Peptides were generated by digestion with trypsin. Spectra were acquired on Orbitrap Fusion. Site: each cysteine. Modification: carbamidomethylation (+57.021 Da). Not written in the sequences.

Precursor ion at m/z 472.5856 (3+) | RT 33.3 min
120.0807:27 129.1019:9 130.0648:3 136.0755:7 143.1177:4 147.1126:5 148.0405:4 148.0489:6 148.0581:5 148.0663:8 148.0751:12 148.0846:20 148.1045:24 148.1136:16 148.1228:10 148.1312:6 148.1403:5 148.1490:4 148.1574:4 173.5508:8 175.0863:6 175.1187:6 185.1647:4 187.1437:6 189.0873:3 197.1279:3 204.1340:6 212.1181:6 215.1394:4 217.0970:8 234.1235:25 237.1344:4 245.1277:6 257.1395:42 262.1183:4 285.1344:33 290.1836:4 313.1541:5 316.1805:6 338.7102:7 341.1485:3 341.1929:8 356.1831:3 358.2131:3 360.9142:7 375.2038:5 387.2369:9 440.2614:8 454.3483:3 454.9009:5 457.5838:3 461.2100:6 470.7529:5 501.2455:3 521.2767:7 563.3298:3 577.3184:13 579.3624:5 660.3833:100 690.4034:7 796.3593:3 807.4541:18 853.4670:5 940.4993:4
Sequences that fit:
#1 NFITSYLHVHGK (confidence 0.99)
PTMs: none
Chemical formula: C66H98N18O17
Mass error: -0.5 ppm
Observed mass: 1414.735 Da
Order taken from the database: N1-F2
Labelled peaks: 120.08 is imm F; 129.10 is y1-H2O; 136.08 is imm Y; 147.11 is y1; 204.13 is y2; 212.12 is y4-NH3 2+; 234.12 is a2; 262.12 is b2; 341.19 is y3; 375.20 is b3; 440.26 is y4; 470.75 is y8 2+; 501.25 is internal SYLH; 521.28 is y9 2+; 577.32 is y5; 690.40 is y6; 853.47 is y7; 940.50 is y8